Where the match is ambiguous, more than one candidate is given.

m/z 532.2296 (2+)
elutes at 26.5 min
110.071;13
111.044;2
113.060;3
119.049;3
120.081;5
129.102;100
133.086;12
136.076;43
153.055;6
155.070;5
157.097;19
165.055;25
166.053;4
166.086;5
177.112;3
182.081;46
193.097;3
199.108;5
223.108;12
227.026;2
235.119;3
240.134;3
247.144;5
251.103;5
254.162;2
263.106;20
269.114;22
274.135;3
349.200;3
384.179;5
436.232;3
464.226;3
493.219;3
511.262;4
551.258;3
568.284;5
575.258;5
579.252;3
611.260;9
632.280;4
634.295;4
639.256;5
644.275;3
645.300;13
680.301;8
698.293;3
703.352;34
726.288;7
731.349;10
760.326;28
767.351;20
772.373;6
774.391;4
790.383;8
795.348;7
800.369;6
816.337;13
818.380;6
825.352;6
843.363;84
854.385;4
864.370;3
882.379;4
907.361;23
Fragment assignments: 182.081: y1+ +Y, 269.114: y2+ +S, 645.300: y5+ +RGY, 760.326: y6+ +D, 907.361: y7+ +M(+15.99), 157.097: b2+ +GV, 575.258: b5+ +M(+15.99)DR, 632.280: b6+ +G, 795.348: b7+ +Y, 882.379: b8+ +S, 251.103: y2-H2O+, 843.363: y7-CH4SO+, 240.134: b3-CH4SO+, 511.262: b5-CH4SO+, 568.284: b6-CH4SO+, 731.349: b7-CH4SO+, 818.380: b8-CH4SO+, 864.370: b8-H2O+, 129.102: a2+, 767.351: a7+, 854.385: a8+, 464.226: int(RGYS), 136.076: immonium Y
Suggested sequence: GVM(+15.99)DRGYSY
Conf.: confident, 99%
Chemical formula: C45H66N12O16S
Calculated monoisotopic mass: 1062.4440 Da
Precursor error: +0.6 ppm
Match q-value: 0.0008
From protein: Proteasome subunit beta type-5 (PSMB5, P28074)
Position in protein: 196-204
Species: Homo sapiens
Order not fixed by the main ion series: G1-V2

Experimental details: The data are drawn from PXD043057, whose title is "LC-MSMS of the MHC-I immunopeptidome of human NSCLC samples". Organism: Homo sapiens. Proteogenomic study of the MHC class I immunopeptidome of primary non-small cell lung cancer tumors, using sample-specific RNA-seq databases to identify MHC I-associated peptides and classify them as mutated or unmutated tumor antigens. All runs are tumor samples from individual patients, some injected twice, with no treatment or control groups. Frozen tumor tissue homogenized in CHAPS lysis buffer; MHC I complexes immunoprecipitated with W6/32 antibody beads, acid-eluted, peptides desalted on C18 stage tips; label-free nanoLC-MS/MS (C18, positive mode) on Q Exactive HF or Orbitrap Exploris 480. Sample conditions: material: lung tumor tissue; clinical group: non-small cell lung carcinoma; extract: MHC class I immunoprecipitation (W6/32), eluted peptides. No digest: the peptides were measured without adding a protease.